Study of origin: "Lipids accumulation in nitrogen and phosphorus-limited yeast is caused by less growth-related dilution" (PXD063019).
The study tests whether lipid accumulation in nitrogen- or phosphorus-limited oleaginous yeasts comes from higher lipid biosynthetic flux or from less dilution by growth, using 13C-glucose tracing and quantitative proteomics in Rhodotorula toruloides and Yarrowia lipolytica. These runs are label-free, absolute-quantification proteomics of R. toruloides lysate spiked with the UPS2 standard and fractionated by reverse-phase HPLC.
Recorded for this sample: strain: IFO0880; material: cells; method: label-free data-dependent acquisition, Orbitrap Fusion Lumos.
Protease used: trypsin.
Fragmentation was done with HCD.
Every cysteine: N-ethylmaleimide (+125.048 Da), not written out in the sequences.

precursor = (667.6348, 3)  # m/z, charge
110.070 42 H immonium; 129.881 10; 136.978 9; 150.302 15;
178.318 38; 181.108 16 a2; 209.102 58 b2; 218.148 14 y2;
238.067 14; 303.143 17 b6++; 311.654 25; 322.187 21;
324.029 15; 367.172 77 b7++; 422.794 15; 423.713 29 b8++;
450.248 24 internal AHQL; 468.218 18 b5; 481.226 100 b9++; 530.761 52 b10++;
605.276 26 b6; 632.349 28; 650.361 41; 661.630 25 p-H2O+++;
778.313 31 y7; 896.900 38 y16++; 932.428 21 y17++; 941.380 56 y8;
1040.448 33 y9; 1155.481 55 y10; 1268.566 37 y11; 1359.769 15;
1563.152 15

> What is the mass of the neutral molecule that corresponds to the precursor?
Neutral mass = 3 × (m/z − 1.00728) = 1999.883 Da.

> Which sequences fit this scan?
HASTAHQLDVYSDDQDAK, 99%